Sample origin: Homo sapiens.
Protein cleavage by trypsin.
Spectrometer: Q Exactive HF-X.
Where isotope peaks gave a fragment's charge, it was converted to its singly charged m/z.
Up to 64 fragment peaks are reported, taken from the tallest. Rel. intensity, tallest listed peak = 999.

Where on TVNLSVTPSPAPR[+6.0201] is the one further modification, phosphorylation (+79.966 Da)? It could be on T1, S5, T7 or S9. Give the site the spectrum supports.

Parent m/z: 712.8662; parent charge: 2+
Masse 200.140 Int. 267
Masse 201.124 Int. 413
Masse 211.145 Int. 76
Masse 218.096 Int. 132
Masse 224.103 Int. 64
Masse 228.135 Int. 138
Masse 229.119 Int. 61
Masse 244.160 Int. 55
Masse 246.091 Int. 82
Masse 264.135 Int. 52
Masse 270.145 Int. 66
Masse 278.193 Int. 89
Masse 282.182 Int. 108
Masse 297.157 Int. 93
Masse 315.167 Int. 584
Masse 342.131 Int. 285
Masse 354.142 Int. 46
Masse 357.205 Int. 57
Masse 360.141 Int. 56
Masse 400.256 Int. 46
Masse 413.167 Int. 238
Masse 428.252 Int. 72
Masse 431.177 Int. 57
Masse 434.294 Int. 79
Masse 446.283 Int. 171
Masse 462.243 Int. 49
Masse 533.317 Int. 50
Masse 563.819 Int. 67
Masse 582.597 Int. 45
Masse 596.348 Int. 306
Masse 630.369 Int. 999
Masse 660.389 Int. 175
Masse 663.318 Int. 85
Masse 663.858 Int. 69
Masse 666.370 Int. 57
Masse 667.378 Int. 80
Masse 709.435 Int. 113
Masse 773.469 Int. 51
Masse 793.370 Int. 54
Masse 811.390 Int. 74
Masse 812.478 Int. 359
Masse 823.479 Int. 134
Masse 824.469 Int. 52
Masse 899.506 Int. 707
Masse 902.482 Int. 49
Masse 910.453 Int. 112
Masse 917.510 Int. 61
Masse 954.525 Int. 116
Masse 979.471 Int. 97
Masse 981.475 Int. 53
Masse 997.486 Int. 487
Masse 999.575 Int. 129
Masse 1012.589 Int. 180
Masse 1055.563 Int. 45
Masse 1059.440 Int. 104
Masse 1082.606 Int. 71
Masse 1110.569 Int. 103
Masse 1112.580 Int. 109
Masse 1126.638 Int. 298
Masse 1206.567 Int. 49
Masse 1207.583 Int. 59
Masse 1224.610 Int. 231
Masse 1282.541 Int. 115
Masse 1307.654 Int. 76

Judged by y7 at 811.390 and y8 at 910.453, the fit is to T7 and not to S5. It is T7, and not S9, that fits y5 at 533.317 and y6 at 630.369. What is seen for b2 at 201.124, b3 at 315.167 and y9 at 997.486 fits T7 and does not fit T1. The peptide is TVNLSVT[+79.9663]PSPAPR[+6.0201]; the site is T7.

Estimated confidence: 0.99
Fragment annotation:
278.193 → y2
446.283 → y4
533.317 → y5
630.369 → y6
811.390 → y7
910.453 → y8
997.486 → y9
1110.569 → y10
1224.610 → y11
201.124 → b2
315.167 → b3
428.252 → b4
793.370 → y7-H2O
357.205 → y7-H3PO4++
812.478 → y8-H3PO4
899.506 → y9-H3PO4
1012.589 → y10-H3PO4
1126.638 → y11-H3PO4
1207.583 → y11-NH3
563.819 → y11-H3PO4++
297.157 → b3-H2O
596.348 → b6-H2O
400.256 → a4
200.140 → NL-CO internal
228.135 → NL internal